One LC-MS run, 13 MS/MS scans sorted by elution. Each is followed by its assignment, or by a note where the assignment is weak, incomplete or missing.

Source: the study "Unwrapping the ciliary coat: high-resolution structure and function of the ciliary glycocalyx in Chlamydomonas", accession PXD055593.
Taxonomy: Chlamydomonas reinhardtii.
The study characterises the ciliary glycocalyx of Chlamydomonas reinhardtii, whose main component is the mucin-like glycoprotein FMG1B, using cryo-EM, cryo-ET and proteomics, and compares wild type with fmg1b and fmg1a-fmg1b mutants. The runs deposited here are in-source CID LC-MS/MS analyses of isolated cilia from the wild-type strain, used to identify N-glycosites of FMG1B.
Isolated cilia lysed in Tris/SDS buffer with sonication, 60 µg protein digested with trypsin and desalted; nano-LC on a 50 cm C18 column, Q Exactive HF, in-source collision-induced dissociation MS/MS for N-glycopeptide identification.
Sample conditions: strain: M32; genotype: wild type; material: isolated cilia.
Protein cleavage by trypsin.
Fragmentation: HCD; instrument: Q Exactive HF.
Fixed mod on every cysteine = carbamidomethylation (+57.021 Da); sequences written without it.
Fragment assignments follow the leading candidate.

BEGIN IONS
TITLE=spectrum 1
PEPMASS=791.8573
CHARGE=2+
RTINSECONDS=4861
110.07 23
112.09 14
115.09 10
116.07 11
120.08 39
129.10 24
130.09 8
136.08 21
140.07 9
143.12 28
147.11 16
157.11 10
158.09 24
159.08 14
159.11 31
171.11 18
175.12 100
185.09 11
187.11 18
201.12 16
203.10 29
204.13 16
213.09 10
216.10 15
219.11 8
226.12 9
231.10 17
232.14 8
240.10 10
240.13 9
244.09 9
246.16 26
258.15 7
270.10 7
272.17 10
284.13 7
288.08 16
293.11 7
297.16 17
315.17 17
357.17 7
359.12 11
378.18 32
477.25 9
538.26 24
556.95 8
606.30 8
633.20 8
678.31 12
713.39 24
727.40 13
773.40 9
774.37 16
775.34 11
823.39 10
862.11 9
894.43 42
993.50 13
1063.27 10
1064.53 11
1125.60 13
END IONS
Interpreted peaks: 175.12 is y1, 894.43 is y8, 203.10 is a2, 246.16 is y2, 158.09 is y1-NH3, 538.26 is y4, 136.08 is imm. Y, 231.10 is b2, 288.08 is int DGD, 112.09 is imm. R-NH3, 993.50 is y9, 359.12 is int DGDA, 1064.53 is y10, 823.39 is y7, 157.11 is y1-H2O, 213.09 is b2-H2O, 244.09 is int GDA
Call: TEDGDAVAGLDYEAR via the M+1 peak
Match probability: 0.99
PTMs: none | Source protein: Calx-beta domain-containing protein (CHLRE_11g479600v5, A0A2K3D8M1)

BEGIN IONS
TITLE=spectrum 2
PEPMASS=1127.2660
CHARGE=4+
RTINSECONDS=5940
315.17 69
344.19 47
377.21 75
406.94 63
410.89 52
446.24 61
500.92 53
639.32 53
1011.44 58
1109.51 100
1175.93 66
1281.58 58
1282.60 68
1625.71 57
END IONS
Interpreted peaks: 377.21 is y3, 315.17 is b3, 1282.60 is y11 M+1, 1281.58 is y11, 1625.71 is y14, 639.32 is y5
Call: TVNM(ox)YDTQSSTFQPRPEGPFEAEHITDQPAAHEHFDTTR via the M+2 peak
Match probability: 0.50

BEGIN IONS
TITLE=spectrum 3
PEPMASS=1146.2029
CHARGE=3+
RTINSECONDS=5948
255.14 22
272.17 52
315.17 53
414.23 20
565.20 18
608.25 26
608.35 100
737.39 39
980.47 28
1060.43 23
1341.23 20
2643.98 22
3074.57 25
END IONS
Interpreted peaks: 608.35 is y6, 315.17 is b3, 272.17 is y2, 737.39 is y7, 980.47 is y10, 255.14 is y2-NH3, 414.23 is b4
Call: SQVVQNQPHDEEVNLSESESFAGADEPPAAPR via the M+2 peak
Match probability: 0.50

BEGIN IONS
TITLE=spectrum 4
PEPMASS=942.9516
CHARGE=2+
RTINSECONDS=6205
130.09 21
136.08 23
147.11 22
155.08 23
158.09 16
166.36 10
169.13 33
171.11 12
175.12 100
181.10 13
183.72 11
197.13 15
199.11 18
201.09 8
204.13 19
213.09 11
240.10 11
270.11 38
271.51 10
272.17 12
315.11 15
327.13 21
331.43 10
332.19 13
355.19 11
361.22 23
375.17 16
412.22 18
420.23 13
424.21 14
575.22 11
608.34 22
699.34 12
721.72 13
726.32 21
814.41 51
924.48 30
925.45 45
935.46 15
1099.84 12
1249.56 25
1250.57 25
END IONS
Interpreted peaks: 270.11 is int GPD, 169.13 is a2, 1250.57 is y12 M+1, 1249.56 is y12, 136.08 is imm. Y, 147.11 is y1, 327.13 is int GPDG, 130.09 is y1-NH3, 204.13 is y2, 935.46 is y9, 197.13 is b2, 315.11 is int PGC, 332.19 is y4
Call: PVGPDGLPGCPYNTQAGGK
Match probability: 0.85
PTMs: only the fixed ones

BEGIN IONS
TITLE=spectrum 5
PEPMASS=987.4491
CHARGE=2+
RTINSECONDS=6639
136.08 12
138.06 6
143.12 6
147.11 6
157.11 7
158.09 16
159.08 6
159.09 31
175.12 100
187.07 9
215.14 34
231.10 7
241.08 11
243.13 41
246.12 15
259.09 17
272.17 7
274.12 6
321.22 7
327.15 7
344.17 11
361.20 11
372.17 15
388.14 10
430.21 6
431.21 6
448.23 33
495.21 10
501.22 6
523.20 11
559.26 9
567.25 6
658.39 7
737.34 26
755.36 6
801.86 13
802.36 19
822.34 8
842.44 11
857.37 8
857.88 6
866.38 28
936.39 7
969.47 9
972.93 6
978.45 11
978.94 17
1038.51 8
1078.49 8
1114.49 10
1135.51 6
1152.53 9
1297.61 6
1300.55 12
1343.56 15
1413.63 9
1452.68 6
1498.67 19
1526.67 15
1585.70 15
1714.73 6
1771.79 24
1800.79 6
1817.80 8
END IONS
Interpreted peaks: 175.12 is y1, 243.13 is b2, 215.14 is a2, 448.23 is y3, 159.09 is imm. W, 866.38 is y15²⁺, 1498.67 is a14, 802.36 is y14²⁺ M+1, 259.09 is int EE, 978.94 is prec-NH3²⁺, 158.09 is y1-NH3, 246.12 is int SW-CO, 1526.67 is b14, 1585.70 is y14-NH3, 372.17 is b3, 801.86 is y14²⁺, 136.08 is imm. Y, 344.17 is y2-NH3, 523.20 is b4, 978.45 is prec-H2O²⁺, 241.08 is int EE-H2O, 361.20 is y2, 495.21 is a4, 187.07 is int GE, 1152.53 is y10, 559.26 is y4-H2O, 857.37 is y15-H2O²⁺, 822.34 is b7, 1038.51 is y9, 231.10 is int EE-CO, 157.11 is y1-H2O, 936.39 is b8, 431.21 is y3-NH3, 430.21 is y3-H2O, 1135.51 is y10-NH3, 857.88 is y15-NH3²⁺, 274.12 is int SW, 1714.73 is y15-NH3
Call: IEEELGENAVYAGESWR plus a sodium ion in place of a proton (+21.982 Da), site not determined
Match probability: 0.90

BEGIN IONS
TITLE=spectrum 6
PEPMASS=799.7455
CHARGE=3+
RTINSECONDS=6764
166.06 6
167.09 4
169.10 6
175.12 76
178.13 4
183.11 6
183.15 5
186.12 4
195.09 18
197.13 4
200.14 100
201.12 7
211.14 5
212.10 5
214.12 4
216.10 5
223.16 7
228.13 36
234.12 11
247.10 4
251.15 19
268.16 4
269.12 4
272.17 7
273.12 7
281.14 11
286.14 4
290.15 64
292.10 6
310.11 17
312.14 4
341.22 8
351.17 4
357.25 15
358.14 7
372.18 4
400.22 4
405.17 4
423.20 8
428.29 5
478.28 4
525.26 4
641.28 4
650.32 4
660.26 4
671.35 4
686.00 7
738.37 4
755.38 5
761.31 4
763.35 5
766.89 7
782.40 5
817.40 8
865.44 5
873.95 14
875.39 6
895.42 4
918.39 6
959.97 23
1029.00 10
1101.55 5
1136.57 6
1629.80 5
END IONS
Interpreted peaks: 200.14 is a2, 175.12 is y1, 290.15 is y2, 228.13 is b2, 959.97 is y18²⁺, 251.15 is int LH, 195.09 is int HG, 310.11 is int HGD, 873.95 is y16²⁺, 281.14 is y4²⁺, 423.20 is int LHGD, 341.22 is b3, 817.40 is y15²⁺, 223.16 is int LH-CO, 273.12 is y2-NH3, 766.89 is y14²⁺, 1136.57 is b11, 918.39 is y8-NH3, 216.10 is int TN, 865.44 is y16-NH3²⁺, 738.37 is y13²⁺, 405.17 is y3, 478.28 is b4, 167.09 is int HG-CO, 650.32 is b6, 214.12 is int NV, 286.14 is int GDL, 186.12 is int NV-CO
Call: NILHGDLTGTNVLLTASDRDDR via the M+1 peak
Match probability: 0.99
PTMs: none | Source protein: Protein kinase domain-containing protein (CHLRE_17g739250v5, A0A2K3CRL8)

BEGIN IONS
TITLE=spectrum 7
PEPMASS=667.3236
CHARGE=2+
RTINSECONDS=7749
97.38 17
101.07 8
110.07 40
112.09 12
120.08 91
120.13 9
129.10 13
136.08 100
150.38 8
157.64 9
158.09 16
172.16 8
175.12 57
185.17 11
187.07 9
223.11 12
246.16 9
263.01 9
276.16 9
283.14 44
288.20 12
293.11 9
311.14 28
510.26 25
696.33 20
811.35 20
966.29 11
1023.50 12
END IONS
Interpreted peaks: 136.08 is imm. Y, 120.08 is imm. F, 175.12 is y1, 283.14 is a2, 311.14 is b2, 510.26 is y4, 696.33 is y6, 811.35 is y7, 158.09 is y1-NH3, 112.09 is imm. R-NH3, 1023.50 is y9, 187.07 is int DA, 276.16 is y2
Call: FYLVDADSFTR
Match probability: 0.99
PTMs: none | Source protein: RIB72 protein (CHLRE_02g091700v5, Q8LKK4)

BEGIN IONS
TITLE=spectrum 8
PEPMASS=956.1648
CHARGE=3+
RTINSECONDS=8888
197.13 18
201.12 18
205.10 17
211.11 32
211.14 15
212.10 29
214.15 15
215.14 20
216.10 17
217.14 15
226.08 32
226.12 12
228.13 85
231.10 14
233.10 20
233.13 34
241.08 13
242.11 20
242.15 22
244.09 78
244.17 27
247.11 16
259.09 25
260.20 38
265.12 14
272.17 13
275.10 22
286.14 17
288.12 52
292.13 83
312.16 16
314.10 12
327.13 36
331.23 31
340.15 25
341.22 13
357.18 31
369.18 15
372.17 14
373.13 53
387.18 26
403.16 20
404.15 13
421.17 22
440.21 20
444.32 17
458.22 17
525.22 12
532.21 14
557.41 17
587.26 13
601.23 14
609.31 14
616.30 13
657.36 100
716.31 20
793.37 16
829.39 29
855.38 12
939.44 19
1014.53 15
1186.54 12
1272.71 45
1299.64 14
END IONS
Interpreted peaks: 228.13 is b2, 373.13 is int NEE, 288.12 is int TGE, 1272.71 is y12, 260.20 is y2, 211.11 is b2-NH3, 331.23 is y3, 357.18 is b3, 387.18 is int TGEV, 340.15 is b3-NH3, 421.17 is int EYQ, 403.16 is int EYQ-H2O, 939.44 is b17²⁺, 458.22 is int PSTTA, 444.32 is y4, 557.41 is y5, 286.14 is int GEV, 587.26 is int PSTTAE
Call: INEEYQIMTGEVGKPSTTAEELLALK via the M+2 peak
Match probability: 0.90
PTMs: none

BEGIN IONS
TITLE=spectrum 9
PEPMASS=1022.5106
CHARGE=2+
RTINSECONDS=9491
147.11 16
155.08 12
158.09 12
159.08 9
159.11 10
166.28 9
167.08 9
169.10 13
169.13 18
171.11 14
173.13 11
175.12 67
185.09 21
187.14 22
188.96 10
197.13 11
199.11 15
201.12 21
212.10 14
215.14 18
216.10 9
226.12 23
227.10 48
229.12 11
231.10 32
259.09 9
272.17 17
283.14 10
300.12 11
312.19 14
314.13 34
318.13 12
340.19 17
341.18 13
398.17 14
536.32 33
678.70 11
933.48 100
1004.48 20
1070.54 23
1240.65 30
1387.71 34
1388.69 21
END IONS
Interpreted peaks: 933.48 is y8, 175.12 is y1, 227.10 is int PE, 1387.71 is y12, 314.13 is int ESP, 536.32 is y4, 231.10 is b2, 1240.65 is y11, 1070.54 is y9, 187.14 is int IT-CO, 185.09 is int SP, 201.12 is int DI-CO, 215.14 is int IT, 340.19 is int PEI, 199.11 is int PE-CO, 171.11 is int GL, 212.10 is int PN, 398.17 is int PNAD, 158.09 is y1-NH3, 318.13 is b3, 197.13 is int IT-H2O, 229.12 is int DI, 300.12 is b3-H2O, 167.08 is int SP-H2O
Call: TESPEIFGLHPNADITFR
Match probability: 0.90
PTMs: none

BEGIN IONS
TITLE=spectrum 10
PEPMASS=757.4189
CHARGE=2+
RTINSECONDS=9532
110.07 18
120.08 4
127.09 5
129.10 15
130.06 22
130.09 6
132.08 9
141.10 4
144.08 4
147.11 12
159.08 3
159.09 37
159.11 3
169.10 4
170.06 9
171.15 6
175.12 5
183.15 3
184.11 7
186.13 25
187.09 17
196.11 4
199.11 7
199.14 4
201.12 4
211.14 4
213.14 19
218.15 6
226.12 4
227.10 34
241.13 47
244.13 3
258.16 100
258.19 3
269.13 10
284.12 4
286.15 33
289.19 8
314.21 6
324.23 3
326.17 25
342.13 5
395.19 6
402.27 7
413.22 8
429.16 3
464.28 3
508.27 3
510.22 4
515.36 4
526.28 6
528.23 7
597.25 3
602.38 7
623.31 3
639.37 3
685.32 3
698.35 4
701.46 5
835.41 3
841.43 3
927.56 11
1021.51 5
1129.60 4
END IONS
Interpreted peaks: 258.16 is a2, 159.09 is imm. W, 286.15 is b2, 326.17 is int PEV, 129.10 is y1-H2O, 147.11 is y1, 927.56 is y9, 289.19 is y3, 602.38 is y6, 402.27 is y4, 218.15 is y2, 130.09 is y1-NH3, 314.21 is int SLL, 526.28 is int PEVSL, 342.13 is int DPE, 701.46 is y7, 1129.60 is y11, 201.12 is y2-NH3, 515.36 is y5, 464.28 is y9²⁺, 639.37 is int PEVSLL, 429.16 is int SDPE
Call: WVVSDPEVSLLAAK
Match probability: 0.99
PTMs: none | Source protein: Uncharacterized protein (CHLRE_02g142126v5, A8JDK1)

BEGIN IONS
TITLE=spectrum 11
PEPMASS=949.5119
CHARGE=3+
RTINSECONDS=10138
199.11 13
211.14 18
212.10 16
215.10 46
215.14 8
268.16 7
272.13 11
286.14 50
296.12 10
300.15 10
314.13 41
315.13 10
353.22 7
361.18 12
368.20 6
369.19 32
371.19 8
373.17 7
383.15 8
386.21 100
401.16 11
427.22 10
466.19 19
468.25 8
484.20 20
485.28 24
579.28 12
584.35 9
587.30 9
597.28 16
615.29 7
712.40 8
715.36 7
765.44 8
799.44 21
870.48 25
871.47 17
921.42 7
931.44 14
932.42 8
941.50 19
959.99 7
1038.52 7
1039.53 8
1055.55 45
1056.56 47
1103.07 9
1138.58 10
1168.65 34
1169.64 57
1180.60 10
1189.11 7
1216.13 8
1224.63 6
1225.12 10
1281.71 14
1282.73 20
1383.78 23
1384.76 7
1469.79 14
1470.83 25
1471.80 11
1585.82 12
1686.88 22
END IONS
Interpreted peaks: 386.21 is y3, 286.14 is b3, 1056.56 is y10 M+1, 215.10 is b2, 1055.55 is y10, 1168.65 is y11, 369.19 is y3-NH3, 870.48 is y8, 485.28 is y4, 799.44 is y7, 941.50 is y9, 211.14 is int IP, 212.10 is int PN, 1469.79 is y14, 1281.71 is y12, 199.11 is int PT, 272.13 is y2-NH3, 1180.60 is y23-NH3²⁺, 1138.58 is y22²⁺, 300.15 is int DAI, 584.35 is y5, 1103.07 is y21²⁺, 1216.13 is y24-NH3²⁺, 371.19 is int DAIA, 215.14 is int TI, 1039.53 is y10-NH3 M+1, 712.40 is y6, 468.25 is y4-NH3, 1189.11 is y23²⁺, 1038.52 is y10-NH3, 1224.63 is y24²⁺
Call: VDAIATATSVIPTDSTILNAASQVVPNR, carrying a sodium ion in place of a proton (+21.982 Da) at an undetermined site
Match probability: 0.90
Source protein: Radial spoke head protein 9 homolog (RSP9, Q27YU5)

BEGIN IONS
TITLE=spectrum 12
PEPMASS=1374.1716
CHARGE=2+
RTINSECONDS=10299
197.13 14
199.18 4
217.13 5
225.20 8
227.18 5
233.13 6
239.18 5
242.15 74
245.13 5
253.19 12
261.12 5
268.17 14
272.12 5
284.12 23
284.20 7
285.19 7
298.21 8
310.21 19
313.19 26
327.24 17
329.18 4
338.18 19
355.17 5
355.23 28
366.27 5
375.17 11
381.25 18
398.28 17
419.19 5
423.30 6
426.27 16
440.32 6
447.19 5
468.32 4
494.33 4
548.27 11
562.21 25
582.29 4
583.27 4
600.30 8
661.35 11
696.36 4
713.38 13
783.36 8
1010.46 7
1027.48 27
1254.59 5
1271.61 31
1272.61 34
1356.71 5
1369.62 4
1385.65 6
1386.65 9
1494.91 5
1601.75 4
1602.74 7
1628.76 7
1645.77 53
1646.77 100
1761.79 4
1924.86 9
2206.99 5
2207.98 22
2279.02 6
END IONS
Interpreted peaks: 1646.77 is y14, 242.15 is b3, 1272.61 is y11 M+1, 1271.61 is y11, 355.23 is b4, 1027.48 is y9, 562.21 is int PADYD, 284.12 is int PAD, 2207.98 is y19, 338.18 is y2, 327.24 is a4, 1386.65 is y12, 1924.86 is y16, 298.21 is int LAL, 783.36 is y7, 1628.76 is y14-H2O, 1010.46 is y9-NH3, 440.32 is a5, 2279.02 is y20, 233.13 is int PY-CO, 217.13 is int PF-CO, 245.13 is int PF, 261.12 is int PY, 227.18 is int LL, 1254.59 is y11-NH3, 447.19 is int PADY, 468.32 is b5, 199.18 is int LL-CO, 1761.79 is y15, 1369.62 is y12-NH3
Call: GLALLAPADYDPYN(deam)PFPFGGTTEYR via the M+1 peak
Match probability: 0.55
Lower-ranked matches: GLALLAPADYDPYNPFPFGGTTEYR via the M+2 peak, 0.35
Source protein: Uncharacterized protein (CHLRE_12g545850v5, A8IY81)

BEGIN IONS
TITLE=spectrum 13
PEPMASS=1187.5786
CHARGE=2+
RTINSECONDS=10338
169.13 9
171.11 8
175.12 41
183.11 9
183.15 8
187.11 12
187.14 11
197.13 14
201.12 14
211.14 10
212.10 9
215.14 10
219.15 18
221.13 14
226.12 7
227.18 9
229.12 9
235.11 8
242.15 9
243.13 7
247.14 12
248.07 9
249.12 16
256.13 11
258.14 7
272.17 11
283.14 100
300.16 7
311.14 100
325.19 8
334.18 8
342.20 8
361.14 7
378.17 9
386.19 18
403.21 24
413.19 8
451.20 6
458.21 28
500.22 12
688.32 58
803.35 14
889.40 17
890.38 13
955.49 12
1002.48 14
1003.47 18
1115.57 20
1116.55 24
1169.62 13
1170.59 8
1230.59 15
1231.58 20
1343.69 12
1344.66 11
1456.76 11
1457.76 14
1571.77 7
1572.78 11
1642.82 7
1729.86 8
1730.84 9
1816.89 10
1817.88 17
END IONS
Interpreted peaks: 283.14 is a2, 311.14 is b2, 688.32 is y6, 175.12 is y1, 458.21 is b3, 403.21 is y3, 1116.55 is y10, 1231.58 is y11, 219.15 is int FV-CO, 1003.47 is y9, 386.19 is y3-NH3, 1817.88 is y17, 201.12 is int LS, 1457.76 is y13, 803.35 is y7, 890.38 is y8, 500.22 is y4-NH3, 187.11 is int VS, 247.14 is int FV, 1344.66 is y12, 1572.78 is y14, 212.10 is int NP, 183.11 is int LS-H2O, 1730.84 is y16, 227.18 is int LL, 229.12 is int DL, 334.18 is int FVS, 342.20 is int DLL, 300.16 is int ADL, 361.14 is int SSAD, 1571.77 is b14
Call: FYFVSSADLLDILSN(deam)GNNPMR
Match probability: 0.90
PTMs: deamidation on N15